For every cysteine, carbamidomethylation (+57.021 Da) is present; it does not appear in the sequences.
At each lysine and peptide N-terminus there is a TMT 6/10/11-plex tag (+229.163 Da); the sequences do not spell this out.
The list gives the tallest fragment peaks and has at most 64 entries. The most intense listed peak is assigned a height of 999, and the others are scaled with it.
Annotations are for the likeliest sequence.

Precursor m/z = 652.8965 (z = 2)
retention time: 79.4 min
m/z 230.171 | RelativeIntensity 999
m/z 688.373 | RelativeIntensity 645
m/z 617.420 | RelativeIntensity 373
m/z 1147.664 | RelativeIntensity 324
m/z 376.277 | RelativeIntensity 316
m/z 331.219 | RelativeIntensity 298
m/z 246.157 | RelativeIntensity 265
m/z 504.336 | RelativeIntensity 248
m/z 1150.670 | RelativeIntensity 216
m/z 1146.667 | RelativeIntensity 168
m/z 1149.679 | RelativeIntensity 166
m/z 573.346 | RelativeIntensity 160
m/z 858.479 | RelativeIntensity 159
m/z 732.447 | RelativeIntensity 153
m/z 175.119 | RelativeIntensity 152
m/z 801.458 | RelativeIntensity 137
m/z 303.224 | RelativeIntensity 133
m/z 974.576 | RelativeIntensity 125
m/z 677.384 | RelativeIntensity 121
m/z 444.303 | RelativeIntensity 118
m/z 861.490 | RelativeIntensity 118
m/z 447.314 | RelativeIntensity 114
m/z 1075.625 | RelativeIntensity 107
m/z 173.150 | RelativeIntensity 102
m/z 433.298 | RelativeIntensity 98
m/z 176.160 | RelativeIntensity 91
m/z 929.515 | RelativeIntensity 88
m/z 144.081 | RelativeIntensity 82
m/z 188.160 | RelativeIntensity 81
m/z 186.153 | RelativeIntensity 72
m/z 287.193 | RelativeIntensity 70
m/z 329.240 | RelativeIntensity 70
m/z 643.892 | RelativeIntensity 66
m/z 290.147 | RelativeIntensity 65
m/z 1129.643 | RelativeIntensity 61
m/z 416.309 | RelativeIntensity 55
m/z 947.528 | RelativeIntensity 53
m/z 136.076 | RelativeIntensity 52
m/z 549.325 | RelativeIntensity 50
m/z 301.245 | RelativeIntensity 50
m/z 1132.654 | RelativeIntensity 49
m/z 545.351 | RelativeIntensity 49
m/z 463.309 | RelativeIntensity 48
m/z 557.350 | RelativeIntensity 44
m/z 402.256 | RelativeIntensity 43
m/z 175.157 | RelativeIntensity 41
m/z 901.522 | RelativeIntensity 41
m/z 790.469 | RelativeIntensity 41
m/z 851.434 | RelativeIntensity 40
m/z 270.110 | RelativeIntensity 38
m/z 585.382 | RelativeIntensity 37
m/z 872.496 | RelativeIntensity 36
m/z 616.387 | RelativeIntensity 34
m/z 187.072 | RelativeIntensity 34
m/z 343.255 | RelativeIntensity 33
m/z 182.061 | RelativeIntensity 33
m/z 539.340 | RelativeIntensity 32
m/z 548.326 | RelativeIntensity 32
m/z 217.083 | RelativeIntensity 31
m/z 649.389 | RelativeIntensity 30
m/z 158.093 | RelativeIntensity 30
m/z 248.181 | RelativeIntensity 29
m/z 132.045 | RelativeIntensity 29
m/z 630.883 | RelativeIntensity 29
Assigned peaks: 230.17 = tag ion | 303.22 = a1 | 331.22 = b1 | 376.28 = y1 | 416.31 = a2 | 444.30 = b2 | 447.31 = y2 | 504.34 = y3 | 545.35 = a3 | 573.35 = b3 | 617.42 = y4 | 643.89 = parent-18^2+ | 688.37 = b4 | 732.45 = y5 | 801.46 = b5 | 858.48 = b6 | 861.49 = y6 | 901.52 = a7 | 929.52 = b7 | 974.58 = y7
Proposed peptide: TLEDLGAK (prob. 0.99)
Calculated mass: 1303.7753 Da
Mass error: +2.4 ppm
Matched intensity: 57%
Backbone bonds with an ion: 7 of 7
From protein: Large ribosomal subunit protein bL12m (MNP1, P53163)
Precursor neutral mass: 1303.778 Da
Order not shown by the fragments: none

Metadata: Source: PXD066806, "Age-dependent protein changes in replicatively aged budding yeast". Sample source (organism): Saccharomyces cerevisiae. The proteins had been digested by trypsin. Measured on Q Exactive.